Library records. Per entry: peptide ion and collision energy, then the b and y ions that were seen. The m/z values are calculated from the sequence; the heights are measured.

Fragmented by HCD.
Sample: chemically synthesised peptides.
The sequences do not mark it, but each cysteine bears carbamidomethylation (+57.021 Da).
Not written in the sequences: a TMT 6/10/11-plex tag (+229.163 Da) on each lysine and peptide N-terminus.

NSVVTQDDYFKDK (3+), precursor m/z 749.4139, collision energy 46
344.213 54 = b1 / 376.276 62 = y1 / 431.245 100 = b2 / 491.303 23 = y2 / 530.314 66 = b3 / 579.850 4 = y5 2+ / 629.382 31 = b4 / 730.430 10 = b5 /
848.561 4 = y3 / 973.515 7 = b7 / 995.629 3 = y4 / 1088.542 11 = b8

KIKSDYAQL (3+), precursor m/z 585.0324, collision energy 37
132.102 35 = y1 / 260.160 15 = y2 / 294.218 15 = b1 2+ / 350.760 5 = b2 2+ / 529.389 10 = b3 2+ / 630.418 100 = b5 2+ / 711.950 45 = b6 2+ / 747.468 65 = b7 2+ /
811.498 20 = b8 2+

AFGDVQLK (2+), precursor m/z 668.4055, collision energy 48
301.207 64 = b1 / 376.276 48 = y1 / 448.276 16 = b2 / 489.360 20 = y2 / 505.297 11 = b3 / 617.418 8 = y3 / 620.324 100 = b4 / 716.487 7 = y4 /
719.393 13 = b5 / 847.451 13 = b6 / 888.535 2 = y6

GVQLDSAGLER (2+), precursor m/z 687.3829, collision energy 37
175.119 71 = y1 / 287.192 25 = b1 / 304.162 5 = y2 / 386.260 25 = b2 / 417.246 2 = y3 / 474.267 6 = y4 / 514.319 35 = b3 / 545.304 6 = y5 /
627.403 13 = b4 / 632.336 100 = y6 / 742.430 60 = b5 / 747.363 11 = y7 / 829.462 14 = b6 / 860.447 10 = y8 / 900.499 11 = b7 / 957.520 36 = b8 /
988.506 13 = y9 / 1070.604 9 = b9 / 1087.574 6 = y10 / 1199.647 13 = b10

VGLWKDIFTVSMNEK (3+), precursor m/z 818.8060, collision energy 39
329.239 17 = b1 / 376.276 26 = y1 / 386.260 10 = b2 / 499.344 11 = b3 / 505.318 12 = y2 / 521.844 8 = b5 2+ / 579.358 100 = b6 2+ / 619.361 19 = y3 /
635.900 24 = b7 2+ / 685.423 6 = b4 / 709.434 27 = b8 2+ / 750.402 11 = y4 / 759.958 23 = b9 2+ / 809.492 11 = b10 2+ / 837.434 32 = y5 / 853.008 10 = b11 2+ /
885.497 4 = y11 2+ / 918.528 1 = b12 2+ / 936.502 12 = y6 / 975.550 4 = b13 2+ / 978.537 5 = y12 2+ / 1035.079 2 = y13 2+ / 1037.550 11 = y7 / 1040.071 3 = b14 2+ /
1063.590 9 = y14 2+ / 1157.708 6 = b6 / 1184.618 7 = y8 / 1270.792 1 = b7 / 1297.702 6 = y9 / 1412.729 2 = y10 / 1417.861 1 = b8 / 1518.908 1 = b9

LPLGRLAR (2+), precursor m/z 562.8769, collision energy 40
175.119 52 = y1 / 246.156 5 = y2 / 343.254 100 = b1 / 359.240 9 = y3 / 383.760 19 = b5 2+ / 391.753 24 = y7 2+ / 440.307 6 = b2 / 475.821 7 = b7 2+ /
515.341 3 = y4 / 553.391 13 = b3 / 572.363 3 = y5 / 685.447 4 = y6 / 782.500 66 = y7 / 879.598 5 = b6